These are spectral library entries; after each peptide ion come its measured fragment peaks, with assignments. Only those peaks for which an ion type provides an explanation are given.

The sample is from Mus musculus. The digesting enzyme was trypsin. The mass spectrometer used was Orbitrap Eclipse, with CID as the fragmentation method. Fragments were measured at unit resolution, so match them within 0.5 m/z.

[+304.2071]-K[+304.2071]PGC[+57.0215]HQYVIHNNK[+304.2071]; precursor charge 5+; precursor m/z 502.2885
pic 451.43 / 41.7 y(1)
pic 515.28 / 55.3 y(6)^2
pic 596.54 / 100.0 y(7)^2
pic 679.48 / 12.1 y(3)
Estimated confidence: 90%

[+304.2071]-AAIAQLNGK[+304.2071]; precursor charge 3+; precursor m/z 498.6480
pic 311.72 / 6.1 y(3)^2
pic 316.24 / 25.8 b(4)^2
pic 368.40 / 11.6 y(4)^2
pic 380.34 / 48.4 b(5)^2
pic 432.36 / 4.8 y(5)^2
pic 436.86 / 100.0 b(6)^2
pic 447.47 / 3.0 b(2)
pic 451.13 / 9.1 y(1)
pic 508.45 / 32.5 y(2)
pic 522.57 / 16.7 b(8)^2
pic 560.51 / 24.9 b(3)
pic 605.48 / 27.1 y(3)-17
pic 622.37 / 39.3 y(3)
pic 623.56 / 5.1 y(3) M+1
pic 631.61 / 16.3 b(4)
pic 718.48 / 18.0 y(4)-17
pic 719.61 / 2.1 y(4)-17 M+1
pic 735.44 / 3.9 y(4)
pic 759.47 / 39.1 b(5)
pic 760.44 / 8.3 b(5) M+1
pic 872.51 / 4.2 b(6)
Estimated confidence: 99%